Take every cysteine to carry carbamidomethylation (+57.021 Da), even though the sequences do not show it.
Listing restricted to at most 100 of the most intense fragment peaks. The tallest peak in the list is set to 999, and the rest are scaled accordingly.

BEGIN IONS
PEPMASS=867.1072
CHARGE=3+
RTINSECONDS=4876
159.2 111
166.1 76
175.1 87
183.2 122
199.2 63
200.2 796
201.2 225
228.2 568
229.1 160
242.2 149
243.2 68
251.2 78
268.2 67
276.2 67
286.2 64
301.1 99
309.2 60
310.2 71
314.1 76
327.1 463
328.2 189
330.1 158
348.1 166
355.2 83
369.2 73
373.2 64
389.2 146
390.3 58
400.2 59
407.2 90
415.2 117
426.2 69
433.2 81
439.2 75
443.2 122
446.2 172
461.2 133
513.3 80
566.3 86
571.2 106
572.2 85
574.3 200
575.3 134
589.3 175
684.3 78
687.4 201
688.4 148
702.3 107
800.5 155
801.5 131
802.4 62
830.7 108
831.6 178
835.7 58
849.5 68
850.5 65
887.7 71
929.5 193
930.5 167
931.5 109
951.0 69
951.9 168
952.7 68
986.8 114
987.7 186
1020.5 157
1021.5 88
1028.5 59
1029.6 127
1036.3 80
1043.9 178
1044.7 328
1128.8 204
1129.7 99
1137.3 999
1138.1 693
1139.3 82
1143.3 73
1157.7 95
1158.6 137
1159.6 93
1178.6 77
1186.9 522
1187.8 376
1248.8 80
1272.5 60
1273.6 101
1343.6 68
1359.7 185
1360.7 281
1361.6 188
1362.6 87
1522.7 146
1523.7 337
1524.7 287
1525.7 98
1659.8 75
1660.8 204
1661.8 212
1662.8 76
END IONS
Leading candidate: NLVWNAGALHYSDEVEIIQ[Deamidated]GLTR
Confidence: probable
Lower-ranked matches: nothing close
Chemical formula: C116H179N31O37; Calculated mass: 2598.3078 Da; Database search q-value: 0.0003; Source protein: Collagen alpha-1(VI) chain (COL6A1, P12109); Location: 83-105; Organism: Homo sapiens; Neutral mass: 2598.300 Da; Order taken from the database: N1-L2, G7-A8, E16-I18
Explained peaks:
1137.3	y20 2+
200.2	a2
228.2	b2
1186.9	y21 2+
327.1	b3
1523.7	y13
1524.7	y13 isotope
1360.7	y12
1661.8	y14 isotope
1660.8	y14
1361.6	y12 isotope
1043.9	y19 2+
446.2	y4
951.9	y17 2+
930.5	y8
389.2	y3
1158.6	y10
575.3	y5
1029.6	y9
986.8	y18 2+
159.2	imm W
931.5	y8 isotope
1273.6	y11
1159.6	y10 isotope
175.1	y1
513.3	b4
314.1	b5 2+
310.2	b3-NH3
887.7	y15 2+
1343.6	y12-NH3
276.2	y2
309.2	b3-H2O

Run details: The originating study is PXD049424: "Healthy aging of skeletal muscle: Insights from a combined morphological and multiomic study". The sample analysed here came from Homo sapiens. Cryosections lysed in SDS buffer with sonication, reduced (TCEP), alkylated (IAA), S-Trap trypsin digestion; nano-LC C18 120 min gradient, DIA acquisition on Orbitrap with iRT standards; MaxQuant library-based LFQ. Conditions of this sample: material: skeletal muscle biopsy; clinical group: healthy (no neuromuscular disorder); extract: whole tissue protein lysate, tryptic digest. Protease for the digest: trypsin. These are HCD spectra acquired on Orbitrap Fusion Lumos. Fragments were measured at unit resolution, so match them within 0.5 m/z.